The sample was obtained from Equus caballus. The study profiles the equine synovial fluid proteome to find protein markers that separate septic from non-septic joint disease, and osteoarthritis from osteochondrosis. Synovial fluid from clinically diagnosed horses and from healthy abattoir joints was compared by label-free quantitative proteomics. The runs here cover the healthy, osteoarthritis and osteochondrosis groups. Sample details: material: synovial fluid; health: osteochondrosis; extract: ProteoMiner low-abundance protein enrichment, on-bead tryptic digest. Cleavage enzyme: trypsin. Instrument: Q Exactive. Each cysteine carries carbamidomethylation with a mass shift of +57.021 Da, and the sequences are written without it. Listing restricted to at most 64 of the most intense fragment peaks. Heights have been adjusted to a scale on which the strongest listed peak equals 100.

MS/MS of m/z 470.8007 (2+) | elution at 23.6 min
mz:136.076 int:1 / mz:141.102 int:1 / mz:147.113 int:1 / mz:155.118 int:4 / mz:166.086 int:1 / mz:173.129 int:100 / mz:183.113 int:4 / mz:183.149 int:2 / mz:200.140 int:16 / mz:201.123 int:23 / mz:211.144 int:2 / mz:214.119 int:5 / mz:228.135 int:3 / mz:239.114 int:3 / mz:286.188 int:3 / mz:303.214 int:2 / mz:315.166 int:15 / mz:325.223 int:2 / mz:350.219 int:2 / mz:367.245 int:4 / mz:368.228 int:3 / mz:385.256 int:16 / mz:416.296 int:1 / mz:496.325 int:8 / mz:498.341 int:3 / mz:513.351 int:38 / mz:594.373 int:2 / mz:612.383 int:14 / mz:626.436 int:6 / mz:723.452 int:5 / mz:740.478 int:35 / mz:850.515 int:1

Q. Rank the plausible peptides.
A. TVNIPLRK
Probability: 99%

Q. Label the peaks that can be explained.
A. 147.113 (y1) | 173.129 (a2) | 183.113 (b2-H2O) | 183.149 (int(IP-CO)) | 200.140 (int(NI-CO)) | 201.123 (b2) | 211.144 (int(IP)) | 214.119 (int(VN)) | 228.135 (int(NI)) | 286.188 (y2-NH3) | 303.214 (y2) | 315.166 (b3) | 367.245 (int(PLR)) | 416.296 (y3) | 496.325 (y4-NH3) | 513.351 (y4) | 626.436 (y5) | 723.452 (y6-NH3) | 740.478 (y6)

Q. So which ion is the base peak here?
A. m/z 173.129 is identified as a2, representing the first 2 residues (TV), charge 1+, minus CO.

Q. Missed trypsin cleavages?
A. The chain stayed uncut after R7, which makes 1.